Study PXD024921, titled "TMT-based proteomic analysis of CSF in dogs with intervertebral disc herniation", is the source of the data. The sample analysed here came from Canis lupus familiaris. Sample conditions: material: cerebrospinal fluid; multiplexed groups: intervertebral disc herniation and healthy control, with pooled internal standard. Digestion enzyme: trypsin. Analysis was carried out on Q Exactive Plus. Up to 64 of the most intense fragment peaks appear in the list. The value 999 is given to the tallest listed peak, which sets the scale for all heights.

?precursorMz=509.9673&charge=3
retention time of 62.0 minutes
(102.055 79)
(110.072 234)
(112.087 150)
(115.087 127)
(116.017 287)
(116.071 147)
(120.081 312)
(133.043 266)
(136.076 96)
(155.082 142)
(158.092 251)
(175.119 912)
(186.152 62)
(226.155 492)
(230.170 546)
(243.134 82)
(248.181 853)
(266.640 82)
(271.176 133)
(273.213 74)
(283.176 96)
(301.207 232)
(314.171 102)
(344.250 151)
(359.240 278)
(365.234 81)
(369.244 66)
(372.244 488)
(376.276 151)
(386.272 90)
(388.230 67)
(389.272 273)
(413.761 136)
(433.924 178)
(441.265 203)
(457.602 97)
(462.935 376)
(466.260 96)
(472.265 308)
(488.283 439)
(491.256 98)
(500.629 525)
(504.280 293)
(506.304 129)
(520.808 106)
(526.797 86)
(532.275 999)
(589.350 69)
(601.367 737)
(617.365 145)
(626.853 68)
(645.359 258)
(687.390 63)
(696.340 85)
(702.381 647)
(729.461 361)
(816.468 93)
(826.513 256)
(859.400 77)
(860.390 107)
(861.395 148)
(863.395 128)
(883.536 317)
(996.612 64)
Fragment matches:
ion	m/z
y1	175.119
y5	883.536
y6	996.612
b1	301.207
b2	372.244
b4	532.275
b5	645.359
y1-NH3	158.092
a1	273.213
a2	344.250
a4	504.280
a5	617.365
H immonium	110.072
R-NH3 immonium	112.087
intact tag	230.170
Hits:
  [TMT6plex]-AACGIK[TMT6plex]DVHR [0.95]
Molecular formula: C60[13C]8H116N18[15N]2O17S | Calculated monoisotopic mass: 1526.8757 Da | Error: +2.8 ppm | Explained intensity: 34% | Bonds covered: 5 of 9 | Order taken from the database: C3-G4, K6-H9